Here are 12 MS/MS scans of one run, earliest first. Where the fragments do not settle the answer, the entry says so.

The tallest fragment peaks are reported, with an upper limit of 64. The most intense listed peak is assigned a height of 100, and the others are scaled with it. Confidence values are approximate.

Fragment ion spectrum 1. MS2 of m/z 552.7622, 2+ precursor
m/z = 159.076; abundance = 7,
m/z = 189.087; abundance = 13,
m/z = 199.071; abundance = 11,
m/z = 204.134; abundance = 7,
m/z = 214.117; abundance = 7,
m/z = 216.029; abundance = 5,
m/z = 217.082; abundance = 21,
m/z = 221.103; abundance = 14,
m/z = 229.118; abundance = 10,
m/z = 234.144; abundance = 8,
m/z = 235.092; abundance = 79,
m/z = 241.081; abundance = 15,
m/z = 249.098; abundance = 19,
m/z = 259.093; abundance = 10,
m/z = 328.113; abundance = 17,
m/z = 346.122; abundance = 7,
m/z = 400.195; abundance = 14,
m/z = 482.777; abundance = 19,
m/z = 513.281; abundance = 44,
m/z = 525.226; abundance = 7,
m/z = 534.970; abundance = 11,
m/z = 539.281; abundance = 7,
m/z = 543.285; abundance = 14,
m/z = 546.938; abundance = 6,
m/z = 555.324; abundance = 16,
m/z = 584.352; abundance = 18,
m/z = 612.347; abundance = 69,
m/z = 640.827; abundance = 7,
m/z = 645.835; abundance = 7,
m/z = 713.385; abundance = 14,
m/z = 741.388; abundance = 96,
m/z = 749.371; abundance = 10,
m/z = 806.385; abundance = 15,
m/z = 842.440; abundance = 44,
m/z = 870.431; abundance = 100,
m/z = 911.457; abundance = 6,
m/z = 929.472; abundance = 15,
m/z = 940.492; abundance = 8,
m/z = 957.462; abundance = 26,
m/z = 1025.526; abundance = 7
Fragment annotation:
235.092  y2 +SE
400.195  b3 +(cam)-RGE
513.281  b4 +I
612.347  b5 +V
741.388  b6 +E
870.431  b7 +E
957.462  b8 +S
217.082  y2-H2O
346.122  y3-H2O
584.352  a5
842.440  a7
929.472  a8
229.118  internal-VE
241.081  internal-EE-H2O
259.093  internal-EE
Match: (cam)-RGEIVEESE 45% or RGE(cam)IVEESE 25%

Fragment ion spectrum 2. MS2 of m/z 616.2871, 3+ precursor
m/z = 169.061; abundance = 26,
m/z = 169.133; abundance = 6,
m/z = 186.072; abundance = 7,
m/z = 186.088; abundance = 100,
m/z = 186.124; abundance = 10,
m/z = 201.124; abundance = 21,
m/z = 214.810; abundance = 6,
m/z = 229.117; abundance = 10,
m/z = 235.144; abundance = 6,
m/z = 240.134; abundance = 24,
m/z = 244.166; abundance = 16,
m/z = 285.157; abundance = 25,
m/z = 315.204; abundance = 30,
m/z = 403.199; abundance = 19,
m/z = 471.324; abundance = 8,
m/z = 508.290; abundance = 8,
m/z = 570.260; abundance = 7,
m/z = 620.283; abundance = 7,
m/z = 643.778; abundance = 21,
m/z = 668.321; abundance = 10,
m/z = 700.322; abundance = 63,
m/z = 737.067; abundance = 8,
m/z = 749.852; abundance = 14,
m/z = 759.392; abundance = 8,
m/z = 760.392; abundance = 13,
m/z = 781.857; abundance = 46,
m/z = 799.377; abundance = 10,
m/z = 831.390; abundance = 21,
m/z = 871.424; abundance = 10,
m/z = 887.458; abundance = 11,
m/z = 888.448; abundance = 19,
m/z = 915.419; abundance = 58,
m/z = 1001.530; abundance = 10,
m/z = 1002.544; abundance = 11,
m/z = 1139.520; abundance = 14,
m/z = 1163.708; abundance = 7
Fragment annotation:
315.204  y3 +PAK
915.419  y8
1139.520  y10 +SH
570.260  y10++
643.778  y11++ +M(ox)
700.322  y12++ +L
781.857  y13++ +Y
831.390  y14++ +V
186.088  b2 +AN
285.157  b3 +V
201.124  y2-NH3
668.321  y12-CH4SO++
749.852  y13-CH4SO++
169.061  b2-NH3
Match: ANVYLM(ox)SHPE(me)EAC(cam)PAK 20% or ANVYLM(ox)SHPEE(me)AC(cam)PAK 20%

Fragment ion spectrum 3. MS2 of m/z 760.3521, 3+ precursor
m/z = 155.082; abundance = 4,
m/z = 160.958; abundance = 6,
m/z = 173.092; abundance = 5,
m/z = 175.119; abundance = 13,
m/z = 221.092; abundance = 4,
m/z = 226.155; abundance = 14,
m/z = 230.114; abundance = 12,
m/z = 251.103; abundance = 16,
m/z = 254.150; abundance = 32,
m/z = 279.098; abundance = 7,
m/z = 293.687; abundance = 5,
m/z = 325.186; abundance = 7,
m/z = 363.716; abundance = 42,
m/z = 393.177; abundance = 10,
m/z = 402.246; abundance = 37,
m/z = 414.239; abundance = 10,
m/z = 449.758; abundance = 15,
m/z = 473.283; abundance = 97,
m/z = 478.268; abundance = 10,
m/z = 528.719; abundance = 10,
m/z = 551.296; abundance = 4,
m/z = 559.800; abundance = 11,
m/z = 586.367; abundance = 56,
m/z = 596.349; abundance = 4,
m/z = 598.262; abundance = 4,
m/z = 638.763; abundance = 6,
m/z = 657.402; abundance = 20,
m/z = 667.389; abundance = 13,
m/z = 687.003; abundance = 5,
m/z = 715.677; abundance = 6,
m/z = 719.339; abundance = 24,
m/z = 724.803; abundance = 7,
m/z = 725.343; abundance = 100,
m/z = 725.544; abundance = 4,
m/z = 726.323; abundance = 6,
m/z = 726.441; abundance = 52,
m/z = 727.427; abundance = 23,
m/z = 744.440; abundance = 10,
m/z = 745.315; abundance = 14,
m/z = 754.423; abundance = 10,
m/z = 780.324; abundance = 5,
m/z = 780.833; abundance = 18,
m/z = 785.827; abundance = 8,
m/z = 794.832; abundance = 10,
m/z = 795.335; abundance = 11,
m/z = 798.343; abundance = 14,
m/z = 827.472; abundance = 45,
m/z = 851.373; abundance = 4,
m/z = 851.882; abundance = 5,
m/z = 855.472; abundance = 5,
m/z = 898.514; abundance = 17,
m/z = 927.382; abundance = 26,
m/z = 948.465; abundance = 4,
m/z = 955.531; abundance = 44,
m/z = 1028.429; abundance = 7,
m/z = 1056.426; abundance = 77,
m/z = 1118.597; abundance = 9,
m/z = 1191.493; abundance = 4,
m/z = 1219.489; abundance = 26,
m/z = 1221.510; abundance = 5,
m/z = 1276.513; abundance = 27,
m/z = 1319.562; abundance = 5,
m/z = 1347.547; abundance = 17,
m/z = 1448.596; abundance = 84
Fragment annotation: nothing assigned
Match: no confident match

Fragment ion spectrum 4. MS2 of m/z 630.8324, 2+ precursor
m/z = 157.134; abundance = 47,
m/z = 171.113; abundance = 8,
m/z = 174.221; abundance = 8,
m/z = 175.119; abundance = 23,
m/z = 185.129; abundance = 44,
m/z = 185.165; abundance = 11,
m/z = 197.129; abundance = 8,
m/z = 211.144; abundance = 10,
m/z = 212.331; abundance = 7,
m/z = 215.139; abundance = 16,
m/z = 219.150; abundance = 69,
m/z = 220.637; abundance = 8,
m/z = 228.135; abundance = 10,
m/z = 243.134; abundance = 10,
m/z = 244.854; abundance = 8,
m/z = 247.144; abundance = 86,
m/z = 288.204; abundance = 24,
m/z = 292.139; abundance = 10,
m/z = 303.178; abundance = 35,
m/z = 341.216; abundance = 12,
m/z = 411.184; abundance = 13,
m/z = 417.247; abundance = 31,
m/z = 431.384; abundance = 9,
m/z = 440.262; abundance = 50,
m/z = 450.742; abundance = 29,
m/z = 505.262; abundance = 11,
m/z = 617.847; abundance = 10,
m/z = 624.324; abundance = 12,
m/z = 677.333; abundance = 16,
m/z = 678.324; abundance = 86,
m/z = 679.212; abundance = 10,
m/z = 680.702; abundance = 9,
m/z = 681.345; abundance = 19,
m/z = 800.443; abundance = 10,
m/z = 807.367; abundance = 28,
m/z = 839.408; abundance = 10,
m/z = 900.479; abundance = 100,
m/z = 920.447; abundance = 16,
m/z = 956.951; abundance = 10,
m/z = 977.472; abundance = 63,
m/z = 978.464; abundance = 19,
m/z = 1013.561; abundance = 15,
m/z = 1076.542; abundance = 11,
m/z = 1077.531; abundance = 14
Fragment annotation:
175.119  y1 +R
303.178  y2 +Q
678.324  y5 +PYN(deam)
807.367  y6 +E
920.447  y7 +L
977.472  y8 +G
1076.542  y9 +V
185.129  b2 +AL
341.216  b4 +VG
157.134  a2
Match: ALVGLEPYN(deam)QR 95%
Calculated mass: 1259.6510 Da; Error: -0.6 ppm; Backbone bonds with an ion: 7 of 10

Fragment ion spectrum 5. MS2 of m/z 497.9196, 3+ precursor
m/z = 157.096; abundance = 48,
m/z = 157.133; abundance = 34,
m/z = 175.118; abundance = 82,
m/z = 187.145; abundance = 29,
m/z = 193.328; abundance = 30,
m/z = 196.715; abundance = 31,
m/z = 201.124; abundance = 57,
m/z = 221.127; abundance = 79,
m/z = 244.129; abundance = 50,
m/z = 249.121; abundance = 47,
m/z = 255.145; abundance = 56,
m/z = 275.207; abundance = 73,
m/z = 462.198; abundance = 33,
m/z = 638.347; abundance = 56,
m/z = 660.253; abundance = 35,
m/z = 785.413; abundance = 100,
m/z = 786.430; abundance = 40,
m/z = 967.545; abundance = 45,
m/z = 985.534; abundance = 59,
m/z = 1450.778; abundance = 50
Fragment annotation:
275.207  y2 +KK
638.347  y5 +FTD
785.413  y6 +F
985.534  y8 +TV
157.096  b2 +VG
244.129  b3 +S
Match: VGSMMTVFFTDKK selected as M+1 99%
Calculated mass: 1489.7309 Da; Backbone bonds with an ion: 6 of 12

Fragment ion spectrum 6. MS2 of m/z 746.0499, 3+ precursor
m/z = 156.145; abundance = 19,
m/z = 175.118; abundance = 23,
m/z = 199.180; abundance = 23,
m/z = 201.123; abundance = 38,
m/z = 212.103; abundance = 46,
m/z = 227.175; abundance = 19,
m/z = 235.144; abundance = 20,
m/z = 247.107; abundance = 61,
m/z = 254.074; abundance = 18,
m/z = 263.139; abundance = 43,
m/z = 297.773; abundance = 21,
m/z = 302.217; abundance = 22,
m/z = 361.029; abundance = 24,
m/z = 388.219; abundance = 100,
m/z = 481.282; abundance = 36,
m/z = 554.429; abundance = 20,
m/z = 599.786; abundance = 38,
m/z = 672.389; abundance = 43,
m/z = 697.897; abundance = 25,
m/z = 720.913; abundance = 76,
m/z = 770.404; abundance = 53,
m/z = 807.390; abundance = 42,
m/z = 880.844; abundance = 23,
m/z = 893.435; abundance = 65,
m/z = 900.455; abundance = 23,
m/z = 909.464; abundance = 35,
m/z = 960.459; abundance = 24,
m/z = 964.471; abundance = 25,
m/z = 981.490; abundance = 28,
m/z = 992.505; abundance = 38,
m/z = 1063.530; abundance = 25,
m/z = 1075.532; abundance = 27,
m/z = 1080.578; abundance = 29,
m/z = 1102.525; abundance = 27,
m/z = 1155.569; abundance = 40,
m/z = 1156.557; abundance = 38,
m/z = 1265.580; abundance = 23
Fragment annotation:
388.219  y4
893.435  y8
992.505  y9 +V
1155.569  y10 +Y
770.404  b7
960.459  y17-NH3++
964.471  b9-NH3
Match: GIKDIENPNVYVFTQEPSGK selected as M+1 90%
Calculated mass: 2234.1219 Da; Backbone bonds with an ion: 5 of 19

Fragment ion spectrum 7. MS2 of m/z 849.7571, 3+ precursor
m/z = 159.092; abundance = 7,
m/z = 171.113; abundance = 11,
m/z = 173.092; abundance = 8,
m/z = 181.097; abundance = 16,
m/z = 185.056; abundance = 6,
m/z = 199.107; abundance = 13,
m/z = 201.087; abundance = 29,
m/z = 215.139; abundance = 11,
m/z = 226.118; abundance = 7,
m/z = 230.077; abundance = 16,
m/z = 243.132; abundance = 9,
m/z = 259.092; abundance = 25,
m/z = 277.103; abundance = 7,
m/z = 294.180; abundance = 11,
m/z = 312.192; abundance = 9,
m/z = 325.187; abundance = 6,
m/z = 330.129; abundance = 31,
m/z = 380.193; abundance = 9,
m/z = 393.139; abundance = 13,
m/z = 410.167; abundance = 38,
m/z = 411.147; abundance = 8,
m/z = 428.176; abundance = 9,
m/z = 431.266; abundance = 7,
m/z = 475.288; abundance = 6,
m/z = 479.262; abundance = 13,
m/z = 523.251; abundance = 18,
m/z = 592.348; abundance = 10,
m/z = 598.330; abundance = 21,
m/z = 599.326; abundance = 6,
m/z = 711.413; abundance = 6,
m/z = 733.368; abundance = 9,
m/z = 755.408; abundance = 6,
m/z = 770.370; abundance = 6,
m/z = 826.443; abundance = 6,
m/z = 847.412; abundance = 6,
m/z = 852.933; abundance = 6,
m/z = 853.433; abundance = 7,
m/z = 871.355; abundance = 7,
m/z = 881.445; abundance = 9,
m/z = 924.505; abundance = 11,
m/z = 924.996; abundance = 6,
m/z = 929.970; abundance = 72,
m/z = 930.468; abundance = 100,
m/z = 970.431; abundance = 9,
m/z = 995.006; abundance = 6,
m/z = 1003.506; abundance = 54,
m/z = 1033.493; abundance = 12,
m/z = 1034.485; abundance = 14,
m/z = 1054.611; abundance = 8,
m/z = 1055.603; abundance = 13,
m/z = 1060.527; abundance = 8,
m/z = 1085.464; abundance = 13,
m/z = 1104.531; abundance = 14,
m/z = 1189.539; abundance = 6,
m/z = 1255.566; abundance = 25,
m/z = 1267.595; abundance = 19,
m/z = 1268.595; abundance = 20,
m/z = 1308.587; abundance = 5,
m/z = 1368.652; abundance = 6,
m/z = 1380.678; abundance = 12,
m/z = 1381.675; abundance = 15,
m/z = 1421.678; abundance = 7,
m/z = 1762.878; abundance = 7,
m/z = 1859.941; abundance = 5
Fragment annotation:
475.288  y4
733.368  y6 +EE
847.412  y7 +N
1033.493  y8 +W
1104.531  y9 +A
1267.595  y10 +Y
1380.678  y11 +L
852.933  y14++ +PQV
881.445  y15++ +G
929.970  y16++ +P
1003.506  y17++ +F
230.077  b2 +DN
428.176  b4 +PT
410.167  b4-H2O
411.147  b4-NH3
523.251  b5-H2O
294.180  internal-PTI-H2O
312.192  internal-PTI
325.187  internal-PQV
330.129  internal-EEA
380.193  internal-PGPQ
479.262  internal-PGPQV
592.348  internal-PGPQVL
159.092  imm(W)
853.433  y14++ M+1
930.468  y16++ M+1
1268.595  y10 M+1
1381.675  y11 M+1
Match: DNPTIFPGPQVLYAWNEEAKEK selected as M+1 99%
Calculated mass: 2545.2489 Da; Backbone bonds with an ion: 13 of 21

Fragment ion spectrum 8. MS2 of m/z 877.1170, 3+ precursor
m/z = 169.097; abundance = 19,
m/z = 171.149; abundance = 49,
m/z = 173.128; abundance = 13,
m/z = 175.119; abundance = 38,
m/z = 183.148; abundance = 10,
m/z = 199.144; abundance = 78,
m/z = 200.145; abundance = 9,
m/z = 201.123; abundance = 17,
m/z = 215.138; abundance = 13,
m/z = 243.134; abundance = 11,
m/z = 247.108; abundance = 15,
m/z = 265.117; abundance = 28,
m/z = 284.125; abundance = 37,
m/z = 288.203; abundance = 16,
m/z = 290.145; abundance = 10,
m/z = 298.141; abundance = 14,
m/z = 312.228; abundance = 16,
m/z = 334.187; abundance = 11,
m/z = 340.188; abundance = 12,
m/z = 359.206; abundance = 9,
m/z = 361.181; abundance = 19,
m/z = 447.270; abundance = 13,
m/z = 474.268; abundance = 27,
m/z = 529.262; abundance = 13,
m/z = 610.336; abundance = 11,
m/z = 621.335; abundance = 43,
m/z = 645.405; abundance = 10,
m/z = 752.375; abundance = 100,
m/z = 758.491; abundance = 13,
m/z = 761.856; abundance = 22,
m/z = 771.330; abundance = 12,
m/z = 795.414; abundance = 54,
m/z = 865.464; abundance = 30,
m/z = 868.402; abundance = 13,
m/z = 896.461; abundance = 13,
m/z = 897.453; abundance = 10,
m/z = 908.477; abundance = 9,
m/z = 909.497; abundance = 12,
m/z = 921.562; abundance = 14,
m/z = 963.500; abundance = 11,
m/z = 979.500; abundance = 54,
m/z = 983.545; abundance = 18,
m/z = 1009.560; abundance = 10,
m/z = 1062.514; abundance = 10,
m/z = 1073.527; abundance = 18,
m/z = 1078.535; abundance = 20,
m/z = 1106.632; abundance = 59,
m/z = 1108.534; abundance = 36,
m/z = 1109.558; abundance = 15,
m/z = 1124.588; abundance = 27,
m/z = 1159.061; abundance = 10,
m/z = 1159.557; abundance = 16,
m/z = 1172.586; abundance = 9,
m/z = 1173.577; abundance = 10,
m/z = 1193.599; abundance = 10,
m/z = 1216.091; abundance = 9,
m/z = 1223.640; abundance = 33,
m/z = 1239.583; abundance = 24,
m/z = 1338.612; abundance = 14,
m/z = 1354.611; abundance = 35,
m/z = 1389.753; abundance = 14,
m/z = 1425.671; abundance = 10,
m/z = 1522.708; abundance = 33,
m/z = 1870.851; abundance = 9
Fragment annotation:
175.119  y1 +R
290.145  y2 +D
361.181  y3 +A
474.268  y4 +L
621.335  y5 +F
752.375  y6 +M
865.464  y7 +I
979.500  y8 +N
1108.534  y9 +E
1239.583  y10 +M
1354.611  y11 +D
1425.671  y12 +A
1522.708  y13 +P
761.856  y13++
1870.851  y16 +YGQ
1159.061  y20++
199.144  b2 +VV
312.228  b3 +I
645.405  b6 +PVH
758.491  b7 +L
921.562  b8 +Y
1106.632  b10 +GQ
1389.753  b13 +PAD
171.149  a2
169.097  internal-PA
284.125  internal-PAD
334.187  internal-PVH
447.270  internal-IPVH
610.336  internal-PVHLY
1159.557  y20++ M+1
Match: VVIPVHLYGQPADMENIMFLADR selected as M+1 99%
Calculated mass: 2627.3240 Da; Backbone bonds with an ion: 18 of 22

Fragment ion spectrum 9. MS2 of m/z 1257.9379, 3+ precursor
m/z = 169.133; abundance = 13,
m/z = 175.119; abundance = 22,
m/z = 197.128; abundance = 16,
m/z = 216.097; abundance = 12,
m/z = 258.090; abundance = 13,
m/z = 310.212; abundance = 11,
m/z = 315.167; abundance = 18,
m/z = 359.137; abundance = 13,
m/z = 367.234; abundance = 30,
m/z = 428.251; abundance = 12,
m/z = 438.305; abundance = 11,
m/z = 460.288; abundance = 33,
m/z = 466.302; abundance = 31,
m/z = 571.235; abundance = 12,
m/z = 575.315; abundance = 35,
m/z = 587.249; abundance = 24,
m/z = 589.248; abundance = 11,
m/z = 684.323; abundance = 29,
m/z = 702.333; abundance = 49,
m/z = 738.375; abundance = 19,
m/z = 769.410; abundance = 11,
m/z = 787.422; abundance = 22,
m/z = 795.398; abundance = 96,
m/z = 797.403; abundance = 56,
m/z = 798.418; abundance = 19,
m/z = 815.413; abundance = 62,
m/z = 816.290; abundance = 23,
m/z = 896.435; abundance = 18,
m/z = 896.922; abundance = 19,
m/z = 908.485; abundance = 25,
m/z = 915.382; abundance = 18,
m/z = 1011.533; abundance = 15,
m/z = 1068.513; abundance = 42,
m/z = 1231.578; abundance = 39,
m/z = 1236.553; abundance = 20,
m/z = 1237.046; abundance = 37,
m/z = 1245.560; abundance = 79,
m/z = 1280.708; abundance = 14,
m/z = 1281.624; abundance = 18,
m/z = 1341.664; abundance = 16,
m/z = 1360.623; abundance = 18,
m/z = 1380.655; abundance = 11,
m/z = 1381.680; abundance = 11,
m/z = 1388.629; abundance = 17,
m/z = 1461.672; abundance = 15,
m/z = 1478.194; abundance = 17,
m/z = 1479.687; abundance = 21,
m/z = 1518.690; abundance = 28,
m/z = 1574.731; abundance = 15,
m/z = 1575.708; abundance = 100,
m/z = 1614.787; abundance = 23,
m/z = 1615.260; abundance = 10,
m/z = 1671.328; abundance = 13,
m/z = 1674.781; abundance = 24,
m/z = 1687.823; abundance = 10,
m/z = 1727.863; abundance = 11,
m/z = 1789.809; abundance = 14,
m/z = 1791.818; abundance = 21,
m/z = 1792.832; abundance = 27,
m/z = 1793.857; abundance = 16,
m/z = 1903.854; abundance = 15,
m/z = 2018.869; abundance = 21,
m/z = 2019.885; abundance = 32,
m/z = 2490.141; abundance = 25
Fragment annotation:
175.119  y1 +R
460.288  y4 +TAL
575.315  y5 +D
738.375  y6 +Y
795.398  y7 +G
908.485  y8 +I
1068.513  y9 +C(cam)
1231.578  y10 +Y
1360.623  y11 +E
1461.672  y12 +T
1518.690  y13 +G
1575.708  y14 +G
1674.781  y15 +V
1789.809  y16 +D
1903.854  y17 +N
2018.869  y18 +D
1245.560  y22++
1478.194  y27++
702.333  b7
815.413  b8 +I
1011.533  b10 +PV
1280.708  b13 +IGV
1236.553  y22-H2O++
1237.046  y22-NH3++
197.128  b2-H2O
684.323  b7-H2O
797.403  b8-H2O
787.422  a8
216.097  internal-GGT
258.090  internal-PC(cam)
310.212  internal-IPV
315.167  internal-VGGT
359.137  internal-PC(cam)T
367.234  internal-GIPV
466.302  internal-PVIGV
587.249  internal-PC(cam)TID
2019.885  y18 M+1
Match: LTAEETGIPVIGVPC(cam)TIDNDVGGTEYC(cam)IGYDTALR selected as M+2 99%
Calculated mass: 3768.7863 Da; Backbone bonds with an ion: 20 of 34

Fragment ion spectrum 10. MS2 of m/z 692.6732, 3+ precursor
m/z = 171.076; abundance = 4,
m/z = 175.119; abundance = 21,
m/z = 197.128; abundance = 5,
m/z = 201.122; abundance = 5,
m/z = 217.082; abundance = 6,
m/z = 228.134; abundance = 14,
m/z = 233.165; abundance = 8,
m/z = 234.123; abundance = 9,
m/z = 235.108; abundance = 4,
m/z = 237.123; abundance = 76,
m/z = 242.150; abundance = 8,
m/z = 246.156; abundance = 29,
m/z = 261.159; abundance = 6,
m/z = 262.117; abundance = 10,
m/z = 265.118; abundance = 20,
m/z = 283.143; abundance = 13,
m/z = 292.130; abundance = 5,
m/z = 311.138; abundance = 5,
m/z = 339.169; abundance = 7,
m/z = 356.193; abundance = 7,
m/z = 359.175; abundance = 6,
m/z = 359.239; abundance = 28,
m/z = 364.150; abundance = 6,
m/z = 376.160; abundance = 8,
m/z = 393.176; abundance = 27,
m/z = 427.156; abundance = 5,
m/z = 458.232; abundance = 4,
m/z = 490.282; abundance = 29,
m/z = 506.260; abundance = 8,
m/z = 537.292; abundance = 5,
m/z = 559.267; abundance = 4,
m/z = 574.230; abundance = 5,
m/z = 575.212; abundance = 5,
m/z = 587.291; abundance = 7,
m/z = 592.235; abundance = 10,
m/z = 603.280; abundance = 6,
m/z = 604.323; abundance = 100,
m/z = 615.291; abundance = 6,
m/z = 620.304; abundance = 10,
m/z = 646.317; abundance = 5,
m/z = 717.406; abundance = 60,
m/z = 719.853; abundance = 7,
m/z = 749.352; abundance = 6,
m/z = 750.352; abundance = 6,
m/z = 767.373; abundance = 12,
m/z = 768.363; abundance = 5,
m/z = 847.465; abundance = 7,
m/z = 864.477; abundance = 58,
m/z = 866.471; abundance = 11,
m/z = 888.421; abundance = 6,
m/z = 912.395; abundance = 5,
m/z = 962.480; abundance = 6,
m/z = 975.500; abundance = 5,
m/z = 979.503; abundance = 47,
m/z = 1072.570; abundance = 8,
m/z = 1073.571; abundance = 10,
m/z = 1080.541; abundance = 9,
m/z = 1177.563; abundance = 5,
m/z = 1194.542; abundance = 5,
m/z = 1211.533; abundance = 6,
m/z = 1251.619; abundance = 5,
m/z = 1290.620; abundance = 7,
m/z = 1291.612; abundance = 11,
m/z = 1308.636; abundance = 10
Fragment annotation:
175.119  y1 +R
246.156  y2 +A
359.239  y3 +L
490.282  y4 +M
604.323  y5 +N
717.406  y6 +L
864.477  y7 +F
979.503  y8 +D
1080.541  y9 +T
1251.619  y11 +GN
1308.636  y12 +G
265.118  b2 +TY
393.176  b3 +Q
506.260  b4 +L
620.304  b5 +N
767.373  b6 +F
1211.533  b11
587.291  y5-NH3
962.480  y8-NH3
1177.563  y10-NH3
1290.620  y12-H2O
1291.612  y12-NH3
603.280  b5-NH3
750.352  b6-NH3
237.123  a2
217.082  internal-TD
228.134  internal-LN
233.165  internal-FL-CO
234.123  internal-NF-CO
242.150  internal-QL
261.159  internal-FL
262.117  internal-NF
292.130  internal-YQ
356.193  internal-QLN
359.175  internal-LNM
364.150  internal-TDF
376.160  internal-NFGG
Match: TYQLNFGGNTDFLNMLAR selected as M+1 99%
Calculated mass: 2073.9942 Da; Backbone bonds with an ion: 15 of 17

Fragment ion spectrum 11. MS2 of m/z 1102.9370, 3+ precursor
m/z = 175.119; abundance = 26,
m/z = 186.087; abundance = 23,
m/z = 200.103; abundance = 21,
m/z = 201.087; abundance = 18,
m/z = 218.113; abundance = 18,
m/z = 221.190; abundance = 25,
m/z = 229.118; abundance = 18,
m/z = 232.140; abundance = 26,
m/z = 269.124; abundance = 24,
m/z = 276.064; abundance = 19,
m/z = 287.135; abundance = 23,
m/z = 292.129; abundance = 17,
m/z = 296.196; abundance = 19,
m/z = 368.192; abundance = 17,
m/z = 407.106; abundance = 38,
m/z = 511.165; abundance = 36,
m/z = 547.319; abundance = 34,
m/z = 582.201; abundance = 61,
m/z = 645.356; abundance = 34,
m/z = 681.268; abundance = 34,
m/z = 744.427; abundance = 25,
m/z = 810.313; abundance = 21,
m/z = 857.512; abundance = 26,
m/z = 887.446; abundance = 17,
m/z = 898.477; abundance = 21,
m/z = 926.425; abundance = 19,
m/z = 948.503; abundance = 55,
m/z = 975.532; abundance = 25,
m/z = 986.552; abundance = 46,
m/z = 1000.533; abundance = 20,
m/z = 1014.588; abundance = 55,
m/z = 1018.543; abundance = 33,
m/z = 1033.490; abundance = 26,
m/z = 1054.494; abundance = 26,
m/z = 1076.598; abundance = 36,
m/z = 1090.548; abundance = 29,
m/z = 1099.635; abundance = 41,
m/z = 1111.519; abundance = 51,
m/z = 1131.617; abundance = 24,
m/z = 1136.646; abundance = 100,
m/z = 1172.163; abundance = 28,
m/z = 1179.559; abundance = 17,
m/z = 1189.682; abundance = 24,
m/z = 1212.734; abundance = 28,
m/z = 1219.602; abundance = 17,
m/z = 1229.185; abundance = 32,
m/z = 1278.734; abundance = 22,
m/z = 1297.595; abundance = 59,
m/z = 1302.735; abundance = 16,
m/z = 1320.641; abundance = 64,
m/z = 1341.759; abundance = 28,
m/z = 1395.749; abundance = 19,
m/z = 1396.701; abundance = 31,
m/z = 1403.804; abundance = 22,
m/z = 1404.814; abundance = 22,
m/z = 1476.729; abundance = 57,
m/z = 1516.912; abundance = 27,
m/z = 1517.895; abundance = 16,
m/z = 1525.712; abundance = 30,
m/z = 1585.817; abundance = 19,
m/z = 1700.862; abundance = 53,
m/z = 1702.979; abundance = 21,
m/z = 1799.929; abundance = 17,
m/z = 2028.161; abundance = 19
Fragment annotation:
948.503  y8
1076.598  y9 +K
1189.682  y10 +I
1403.804  y12 +TL
2028.161  y18
1014.588  y18++
1136.646  y20++ +PF
1172.163  y21++ +A
1229.185  y22++ +N
186.087  b2 +GQ
287.135  b3 +T
1033.490  b10
269.124  b3-H2O
368.192  b4-H2O
1404.814  y12 M+1
Match: GQTVEYAVNAPFPDLSVLTLIKPYLDLAEK selected as M+2 90%
Calculated mass: 3303.7642 Da; Backbone bonds with an ion: 10 of 29

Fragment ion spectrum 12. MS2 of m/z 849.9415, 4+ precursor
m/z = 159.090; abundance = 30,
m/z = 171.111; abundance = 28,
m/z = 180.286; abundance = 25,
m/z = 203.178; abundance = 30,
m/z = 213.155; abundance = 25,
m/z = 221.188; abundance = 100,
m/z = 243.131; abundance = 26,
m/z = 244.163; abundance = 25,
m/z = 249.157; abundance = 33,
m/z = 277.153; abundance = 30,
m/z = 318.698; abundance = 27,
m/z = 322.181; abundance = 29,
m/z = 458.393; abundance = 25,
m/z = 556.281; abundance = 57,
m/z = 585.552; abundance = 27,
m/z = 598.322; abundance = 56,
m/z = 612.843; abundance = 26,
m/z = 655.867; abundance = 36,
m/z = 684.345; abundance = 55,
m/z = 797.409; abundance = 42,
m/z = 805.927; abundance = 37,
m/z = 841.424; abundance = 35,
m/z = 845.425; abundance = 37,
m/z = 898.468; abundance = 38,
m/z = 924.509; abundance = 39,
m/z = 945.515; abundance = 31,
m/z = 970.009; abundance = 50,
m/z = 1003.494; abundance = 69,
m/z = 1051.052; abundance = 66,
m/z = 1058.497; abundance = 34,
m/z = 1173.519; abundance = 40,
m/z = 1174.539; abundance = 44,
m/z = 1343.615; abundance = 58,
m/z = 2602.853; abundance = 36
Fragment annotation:
322.181  y2 +FR
556.281  y4 +SF
684.345  y5 +Q
797.409  y6 +L
898.468  y7 +T
1058.497  y8 +C(cam)
1173.519  y9 +D
1343.615  y11 +GL
970.009  b19++
Match: FPDKPKDVVVIAGDGATIDIGLDC(cam)TLQSFFR selected as M+2 90%
Calculated mass: 3393.7279 Da; Backbone bonds with an ion: 9 of 30

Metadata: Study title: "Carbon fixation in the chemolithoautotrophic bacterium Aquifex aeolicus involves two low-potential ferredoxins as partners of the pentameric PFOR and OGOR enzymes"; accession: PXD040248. The sample was obtained from Aquifex aeolicus. Recorded for this sample: strain: VF5; material: cells; medium: SME mineral medium with H2/CO2 and thiosulfate; time: late exponential phase; extract: soluble fraction. enzyme=trypsin. Instrument used: Q Exactive. Fragmentation used: HCD.